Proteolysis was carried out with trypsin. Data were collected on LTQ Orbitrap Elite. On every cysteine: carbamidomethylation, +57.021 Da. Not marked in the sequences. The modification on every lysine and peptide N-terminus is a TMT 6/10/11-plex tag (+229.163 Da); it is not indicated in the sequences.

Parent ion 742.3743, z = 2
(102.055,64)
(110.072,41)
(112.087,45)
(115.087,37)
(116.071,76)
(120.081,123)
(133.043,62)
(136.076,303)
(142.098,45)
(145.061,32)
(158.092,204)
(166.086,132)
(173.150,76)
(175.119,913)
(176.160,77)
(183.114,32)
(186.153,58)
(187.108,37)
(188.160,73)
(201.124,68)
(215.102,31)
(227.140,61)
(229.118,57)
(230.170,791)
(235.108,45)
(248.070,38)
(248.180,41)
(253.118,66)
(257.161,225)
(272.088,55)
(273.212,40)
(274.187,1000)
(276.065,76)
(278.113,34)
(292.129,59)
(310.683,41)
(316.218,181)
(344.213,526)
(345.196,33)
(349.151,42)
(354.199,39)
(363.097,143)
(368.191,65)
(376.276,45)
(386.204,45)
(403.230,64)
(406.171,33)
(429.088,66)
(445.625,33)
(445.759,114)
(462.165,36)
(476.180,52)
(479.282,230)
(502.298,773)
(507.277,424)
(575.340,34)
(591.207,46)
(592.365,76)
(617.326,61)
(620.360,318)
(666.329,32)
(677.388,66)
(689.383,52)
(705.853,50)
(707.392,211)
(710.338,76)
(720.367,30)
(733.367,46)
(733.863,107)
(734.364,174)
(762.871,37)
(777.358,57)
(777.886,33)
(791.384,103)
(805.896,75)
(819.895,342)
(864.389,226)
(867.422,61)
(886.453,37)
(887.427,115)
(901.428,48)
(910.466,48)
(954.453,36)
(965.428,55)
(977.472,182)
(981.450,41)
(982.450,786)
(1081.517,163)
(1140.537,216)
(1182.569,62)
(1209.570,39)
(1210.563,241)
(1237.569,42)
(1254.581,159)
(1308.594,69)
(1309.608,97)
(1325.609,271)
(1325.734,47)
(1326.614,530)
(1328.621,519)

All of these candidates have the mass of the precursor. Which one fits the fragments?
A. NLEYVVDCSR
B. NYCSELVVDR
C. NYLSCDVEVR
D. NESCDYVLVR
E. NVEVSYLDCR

Answer: C
For the b and y ions, the match counts are 4 for A, 6 for B, 17 for C, 6 for D and 4 for E.

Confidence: very strong
Assigned peaks:
102.055  immonium E
112.087  immonium R-17
133.043  immonium C(cam)
136.076  immonium Y
158.092  y1-17
175.119  y1
183.114  LS-18 internal
187.108  DV-28 internal
201.124  LS internal
215.102  DV internal
229.118  VE internal
230.170  tag ion
248.070  SC internal
257.161  y2-17
274.187  y2
276.065  CD internal
316.218  a1
344.213  b1
363.097  SCD internal
386.204  y3-17
403.230  y3
462.165  SCDV internal
476.180  LSCD internal
479.282  a2
502.298  y4
507.277  b2
592.365  a3
617.326  y5
620.360  b3
689.383  b4-18
707.392  b4
733.367  precursor-18^2
733.863  precursor-17^2
734.364  precursor-17^2 M+1
777.358  y6
864.389  y7
867.422  b5
954.453  a6
965.428  b6-17
977.472  y8
982.450  b6
1081.517  b7
1140.537  y9
1182.569  a8
1210.563  b8